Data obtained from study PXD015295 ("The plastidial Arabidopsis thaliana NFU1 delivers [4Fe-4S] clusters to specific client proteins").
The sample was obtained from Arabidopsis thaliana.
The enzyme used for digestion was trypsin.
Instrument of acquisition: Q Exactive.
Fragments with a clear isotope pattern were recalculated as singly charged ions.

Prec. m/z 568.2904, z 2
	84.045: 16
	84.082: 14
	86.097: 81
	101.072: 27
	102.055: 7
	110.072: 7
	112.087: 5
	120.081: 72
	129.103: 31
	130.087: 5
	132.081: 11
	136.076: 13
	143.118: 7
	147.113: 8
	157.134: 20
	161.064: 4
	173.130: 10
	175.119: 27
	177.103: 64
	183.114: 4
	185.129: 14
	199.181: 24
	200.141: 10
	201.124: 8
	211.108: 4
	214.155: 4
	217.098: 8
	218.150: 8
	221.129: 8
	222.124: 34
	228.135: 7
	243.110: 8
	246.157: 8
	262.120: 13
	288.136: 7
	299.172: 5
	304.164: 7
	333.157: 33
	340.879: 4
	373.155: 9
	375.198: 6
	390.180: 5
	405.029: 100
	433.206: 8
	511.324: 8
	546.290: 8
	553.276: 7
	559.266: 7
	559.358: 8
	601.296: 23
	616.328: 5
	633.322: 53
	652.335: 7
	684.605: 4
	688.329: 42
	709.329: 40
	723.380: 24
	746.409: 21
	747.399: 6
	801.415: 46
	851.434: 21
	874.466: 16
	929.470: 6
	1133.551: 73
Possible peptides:
1) FNQLSIEER, very strong
Modifications: none
Bonds covered: 7 of 8
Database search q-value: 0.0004
Precursor neutral mass: 1134.566 Da
Order not fixed by the main ion series: F1-N2
Fragment assignments:
	84.045: 16 <immonium E-H2O>
	84.082: 14 <?>
	86.097: 81 <immonium L/I>
	101.072: 27 <immonium Q>
	102.055: 7 <immonium E>
	110.072: 7 <?>
	112.087: 5 <immonium R-NH3>
	120.081: 72 <immonium F>
	129.103: 31 <?>
	130.087: 5 <?>
	132.081: 11 <?>
	136.076: 13 <?>
	143.118: 7 <?>
	147.113: 8 <?>
	157.134: 20 <?>
	161.064: 4 <?>
	173.130: 10 <?>
	175.119: 27 <y1>
	177.103: 64 <?>
	183.114: 4 <?>
	185.129: 14 <?>
	199.181: 24 <?>
	200.141: 10 <?>
	201.124: 8 <?>
	211.108: 4 <?>
	214.155: 4 <?>
	217.098: 8 <?>
	218.150: 8 <?>
	221.129: 8 <?>
	222.124: 34 <?>
	228.135: 7 <?>
	243.110: 8 <?>
	246.157: 8 <?>
	262.120: 13 <b2>
	288.136: 7 <?>
	299.172: 5 <?>
	304.164: 7 <y2>
	333.157: 33 <?>
	340.879: 4 <?>
	373.155: 9 <b3-NH3>
	375.198: 6 <?>
	390.180: 5 <b3>
	405.029: 100 <?>
	433.206: 8 <y3>
	511.324: 8 <?>
	546.290: 8 <y4>
	553.276: 7 <?>
	559.266: 7 <?>
	559.358: 8 <?>
	601.296: 23 <?>
	616.328: 5 <?>
	633.322: 53 <y5>
	652.335: 7 <?>
	684.605: 4 <?>
	688.329: 42 <?>
	709.329: 40 <?>
	723.380: 24 <?>
	746.409: 21 <y6>
	747.399: 6 <?>
	801.415: 46 <?>
	851.434: 21 <?>
	874.466: 16 <y7>
	929.470: 6 <?>
	1133.551: 73 <?>